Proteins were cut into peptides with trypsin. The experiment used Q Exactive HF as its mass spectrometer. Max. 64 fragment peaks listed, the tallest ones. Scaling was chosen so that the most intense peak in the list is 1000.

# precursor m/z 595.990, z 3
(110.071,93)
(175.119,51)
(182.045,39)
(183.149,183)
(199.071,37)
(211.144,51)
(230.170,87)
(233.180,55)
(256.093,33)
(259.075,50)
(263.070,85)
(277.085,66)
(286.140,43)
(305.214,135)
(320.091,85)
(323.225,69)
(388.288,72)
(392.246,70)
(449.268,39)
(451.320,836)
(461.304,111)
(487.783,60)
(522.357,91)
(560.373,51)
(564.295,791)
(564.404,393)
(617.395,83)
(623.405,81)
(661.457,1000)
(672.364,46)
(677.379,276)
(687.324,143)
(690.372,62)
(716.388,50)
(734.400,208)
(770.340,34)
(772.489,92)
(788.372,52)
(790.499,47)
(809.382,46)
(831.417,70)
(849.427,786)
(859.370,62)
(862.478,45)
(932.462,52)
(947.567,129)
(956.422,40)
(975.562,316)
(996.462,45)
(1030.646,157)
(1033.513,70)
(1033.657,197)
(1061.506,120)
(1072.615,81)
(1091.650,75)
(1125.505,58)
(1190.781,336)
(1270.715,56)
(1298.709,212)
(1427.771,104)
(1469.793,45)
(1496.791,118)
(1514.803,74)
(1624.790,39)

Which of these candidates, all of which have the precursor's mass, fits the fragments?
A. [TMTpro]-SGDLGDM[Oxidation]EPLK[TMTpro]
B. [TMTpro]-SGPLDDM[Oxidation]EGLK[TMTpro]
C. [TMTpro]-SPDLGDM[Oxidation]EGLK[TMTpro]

A, that is, [TMTpro]-SGDLGDM[Oxidation]EPLK[TMTpro]. The number of matched b and y ions is 12 for A, 4 for B and 3 for C.

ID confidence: 0.99
Fragment annotation: y(3)+ at 661.457 | y(1)+ at 451.320 | b(3)+ at 564.295 | b(6)+ at 849.427 | y(2)+ at 564.404 | b(4)+ at 677.379 | b(5)+ at 734.400 | internal PL-CO at 183.149 | tag ion at 305.214 | b(8)-CH4SO+ at 1061.506 | y(4)-H2O+ at 772.489 | internal DM[Oxidation] at 263.070 | internal GDM[Oxidation] at 320.091 | b(6)-H2O+ at 831.417 | b(1)+ at 392.246 | internal M[Oxidation]E at 277.085 | b(8)+ at 1125.505 | b(7)-CH4SO+ at 932.462 | internal PL at 211.144 | internal M[Oxidation]E-H2O at 259.075 | b(5)-H2O+ at 716.388 | y(4)+ at 790.499 | b(7)+ at 996.462 | internal GDL at 286.140 | b(2)+ at 449.268